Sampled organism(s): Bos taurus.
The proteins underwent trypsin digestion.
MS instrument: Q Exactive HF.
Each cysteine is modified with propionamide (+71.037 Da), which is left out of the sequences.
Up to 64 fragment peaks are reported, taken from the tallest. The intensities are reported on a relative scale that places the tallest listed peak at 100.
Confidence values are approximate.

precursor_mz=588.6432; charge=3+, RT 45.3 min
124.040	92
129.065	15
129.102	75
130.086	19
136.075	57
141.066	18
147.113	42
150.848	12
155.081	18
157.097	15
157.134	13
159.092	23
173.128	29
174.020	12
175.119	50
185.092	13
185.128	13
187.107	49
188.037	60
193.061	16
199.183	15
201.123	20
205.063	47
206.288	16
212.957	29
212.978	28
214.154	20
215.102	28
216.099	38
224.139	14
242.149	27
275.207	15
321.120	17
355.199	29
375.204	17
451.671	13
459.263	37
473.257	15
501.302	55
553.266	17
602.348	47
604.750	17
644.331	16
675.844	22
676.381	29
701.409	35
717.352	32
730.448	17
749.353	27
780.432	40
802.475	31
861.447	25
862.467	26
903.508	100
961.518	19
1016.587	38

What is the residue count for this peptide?
Number of residues: 16.

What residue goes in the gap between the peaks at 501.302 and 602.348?
Gap 101.046: threonine (T), residue mass 101.048.

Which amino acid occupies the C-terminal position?
K, lysine.

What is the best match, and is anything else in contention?
GM[Oxidation]SQTNLITTVTPEKK, probability 99%

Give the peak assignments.
129.10: y1-18, 130.09: y1-17, 141.07: b2-64, 147.11: y1, 205.06: b2, 242.15: y4-18^2, 275.21: y2, 355.20: internal PEK, 501.30: y4, 602.35: y5, 701.41: y6, 780.43: y14^2, 802.48: y7, 903.51: y8, 1016.59: y9